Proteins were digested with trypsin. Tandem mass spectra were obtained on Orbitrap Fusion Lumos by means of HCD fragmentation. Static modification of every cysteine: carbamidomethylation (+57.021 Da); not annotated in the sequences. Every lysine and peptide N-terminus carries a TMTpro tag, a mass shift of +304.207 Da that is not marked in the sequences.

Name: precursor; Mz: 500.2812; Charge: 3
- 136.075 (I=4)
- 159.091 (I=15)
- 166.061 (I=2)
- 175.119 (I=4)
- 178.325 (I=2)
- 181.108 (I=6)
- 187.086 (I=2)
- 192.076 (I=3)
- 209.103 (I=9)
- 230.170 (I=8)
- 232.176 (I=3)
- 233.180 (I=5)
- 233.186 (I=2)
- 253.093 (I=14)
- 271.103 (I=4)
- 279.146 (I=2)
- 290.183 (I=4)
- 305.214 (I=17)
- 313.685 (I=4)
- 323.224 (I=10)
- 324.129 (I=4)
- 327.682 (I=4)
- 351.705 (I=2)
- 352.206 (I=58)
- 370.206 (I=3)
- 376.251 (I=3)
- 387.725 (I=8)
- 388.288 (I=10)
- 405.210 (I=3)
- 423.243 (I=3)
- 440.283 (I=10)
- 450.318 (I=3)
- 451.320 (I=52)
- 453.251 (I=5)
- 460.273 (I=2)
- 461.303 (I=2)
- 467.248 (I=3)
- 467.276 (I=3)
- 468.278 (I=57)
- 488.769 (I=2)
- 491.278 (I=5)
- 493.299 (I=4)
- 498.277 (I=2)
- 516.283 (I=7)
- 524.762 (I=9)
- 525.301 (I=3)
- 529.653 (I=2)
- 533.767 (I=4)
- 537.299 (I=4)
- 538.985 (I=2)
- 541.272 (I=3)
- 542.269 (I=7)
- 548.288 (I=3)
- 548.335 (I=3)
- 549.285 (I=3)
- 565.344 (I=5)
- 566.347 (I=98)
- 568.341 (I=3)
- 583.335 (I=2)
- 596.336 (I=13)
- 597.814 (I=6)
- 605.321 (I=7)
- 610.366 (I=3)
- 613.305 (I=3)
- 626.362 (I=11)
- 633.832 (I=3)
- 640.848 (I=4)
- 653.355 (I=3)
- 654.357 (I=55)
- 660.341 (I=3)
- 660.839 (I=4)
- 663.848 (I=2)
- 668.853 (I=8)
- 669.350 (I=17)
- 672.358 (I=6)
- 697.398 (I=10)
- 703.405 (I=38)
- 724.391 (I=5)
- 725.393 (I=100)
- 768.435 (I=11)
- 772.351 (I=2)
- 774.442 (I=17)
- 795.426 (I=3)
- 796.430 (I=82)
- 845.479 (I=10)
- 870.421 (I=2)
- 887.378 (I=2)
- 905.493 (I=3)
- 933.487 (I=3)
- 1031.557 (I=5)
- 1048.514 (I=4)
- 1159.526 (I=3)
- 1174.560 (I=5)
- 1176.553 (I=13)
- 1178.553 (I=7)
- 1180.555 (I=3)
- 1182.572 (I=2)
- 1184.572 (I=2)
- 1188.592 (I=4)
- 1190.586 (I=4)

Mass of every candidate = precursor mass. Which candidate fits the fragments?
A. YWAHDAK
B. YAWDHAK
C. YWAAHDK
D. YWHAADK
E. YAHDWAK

It's C: YWAAHDK.

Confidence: 0.99
Peak labels:
136.075 → Y immonium
159.091 → W immonium
181.108 → int(AH-CO)
209.103 → int(AH)
253.093 → int(HD)
305.214 → intact tag
324.129 → int(AHD)
352.206 → y3²⁺
387.725 → y4²⁺
423.243 → y5²⁺
440.283 → a1
451.320 → y1
467.248 → b5²⁺
468.278 → b1
516.283 → y6²⁺
524.762 → b6²⁺
548.335 → y2-H2O
566.347 → y2
626.362 → a2
654.357 → b2
697.398 → a3
703.405 → y3
725.393 → b3
768.435 → a4
774.442 → y4
796.430 → b4
845.479 → y5
905.493 → a5
933.487 → b5
1031.557 → y6
1048.514 → b6